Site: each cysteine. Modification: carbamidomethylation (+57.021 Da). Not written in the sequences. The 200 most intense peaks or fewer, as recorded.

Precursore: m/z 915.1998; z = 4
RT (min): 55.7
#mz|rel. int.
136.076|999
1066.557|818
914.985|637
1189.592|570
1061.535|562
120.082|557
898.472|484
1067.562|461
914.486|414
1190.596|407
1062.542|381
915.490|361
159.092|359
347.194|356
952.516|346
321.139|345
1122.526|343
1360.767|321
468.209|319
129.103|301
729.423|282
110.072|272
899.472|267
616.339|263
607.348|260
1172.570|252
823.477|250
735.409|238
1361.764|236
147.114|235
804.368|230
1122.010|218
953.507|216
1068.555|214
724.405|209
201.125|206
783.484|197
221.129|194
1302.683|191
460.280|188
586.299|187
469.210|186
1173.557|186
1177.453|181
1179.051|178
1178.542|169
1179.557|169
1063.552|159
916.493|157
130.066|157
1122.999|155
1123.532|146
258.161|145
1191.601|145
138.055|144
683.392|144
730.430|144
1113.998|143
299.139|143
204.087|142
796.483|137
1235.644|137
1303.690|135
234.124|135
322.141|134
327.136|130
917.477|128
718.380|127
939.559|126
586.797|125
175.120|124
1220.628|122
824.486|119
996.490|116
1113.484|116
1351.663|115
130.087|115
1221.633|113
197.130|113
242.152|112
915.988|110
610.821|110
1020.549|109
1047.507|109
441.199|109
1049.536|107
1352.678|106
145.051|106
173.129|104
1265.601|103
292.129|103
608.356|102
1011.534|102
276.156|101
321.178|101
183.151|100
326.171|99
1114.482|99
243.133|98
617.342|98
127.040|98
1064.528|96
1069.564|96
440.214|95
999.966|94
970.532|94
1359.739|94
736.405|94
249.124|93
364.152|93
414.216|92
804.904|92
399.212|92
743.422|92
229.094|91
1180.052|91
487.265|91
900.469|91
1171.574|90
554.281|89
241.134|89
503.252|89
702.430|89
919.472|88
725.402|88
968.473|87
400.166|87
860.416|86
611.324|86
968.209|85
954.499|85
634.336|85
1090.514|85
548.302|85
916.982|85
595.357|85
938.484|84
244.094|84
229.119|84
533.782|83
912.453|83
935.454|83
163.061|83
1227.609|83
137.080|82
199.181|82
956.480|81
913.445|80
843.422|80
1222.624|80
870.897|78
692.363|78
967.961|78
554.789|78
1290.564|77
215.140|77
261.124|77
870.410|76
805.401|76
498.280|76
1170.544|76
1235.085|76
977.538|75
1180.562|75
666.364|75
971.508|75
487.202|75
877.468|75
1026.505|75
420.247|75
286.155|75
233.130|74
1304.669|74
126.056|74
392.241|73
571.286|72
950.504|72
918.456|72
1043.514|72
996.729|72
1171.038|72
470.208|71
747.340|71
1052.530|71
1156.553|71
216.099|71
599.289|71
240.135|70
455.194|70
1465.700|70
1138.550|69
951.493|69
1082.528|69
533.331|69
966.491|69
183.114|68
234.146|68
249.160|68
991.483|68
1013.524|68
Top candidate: IRLPDEVENPGMNSGM(ox)LEEDLIQYYQFLAEK [75%] / IRLPDEVENPGM(ox)NSGMLEEDLIQYYQFLAEK [15%]
Source protein: Protein sel-1 homolog 1 (SEL1L, Q9UBV2); Position in protein: 340-370; Neutral mass: 3656.770 Da
Identified fragments for the first candidate: 120.08 imm. F; 129.10 y1-H2O; 130.07 y2-NH3 2+; 130.09 y1-NH3; 136.08 imm. Y; 137.08 imm. Y isotope; 147.11 y1; 201.13 EV-CO internal; 215.14 LE-CO internal; 216.10 EN-CO internal; 229.12 EV internal; 242.15 IQ internal; 243.13 LE internal; 244.09 EN internal; 276.16 y2; 292.13 QY internal; 299.14 YY-CO internal; 326.17 LPD internal; 327.14 YY internal; 347.19 y3; 400.17 NPGM internal; 440.21 VENP internal; 441.20 PDEV internal; 455.19 QYY internal; 460.28 y4; 487.20 LEED internal; 533.78 b9 2+; 586.30 y9-H2O 2+; 586.80 y9-H2O 2+ isotope; 595.36 b5; 607.35 y5; 608.36 y5 isotope; 610.82 b11 2+; 611.32 b11 2+ isotope; 718.38 y6-NH3; 724.41 b6; 725.40 b6 isotope; 735.41 y6; 823.48 b7; 824.49 b7 isotope; 898.47 y7; 899.47 y7 isotope; 900.47 y7 2nd isotope; 935.45 b17 2+; 951.49 y15 2+; 952.52 b8; 999.97 b18 2+; 1043.51 y8-H2O; 1049.54 b9-NH3; 1061.54 y8; 1062.54 y8 isotope; 1063.55 y8 2nd isotope; 1066.56 b9; 1067.56 b9 isotope; 1113.48 b20-NH3 2+; 1122.01 b20 2+; 1171.57 y9-H2O; 1172.57 y9-NH3; 1178.54 b21 2+; 1179.05 b21 2+ isotope; 1179.56 b21 2+ 2nd isotope; 1180.05 b21 2+ 3rd isotope; 1189.59 y9; 1190.60 y9 isotope; 1191.60 y9 2nd isotope; 1220.63 b11; 1221.63 b11 isotope; 1235.09 b22 2+; 1302.68 y10; 1303.69 y10 isotope; 1351.66 b12; 1352.68 b12 isotope; 1465.70 b13

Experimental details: Sample source (organism): Homo sapiens. The proteins had been digested by trypsin. Fragmentation used: HCD.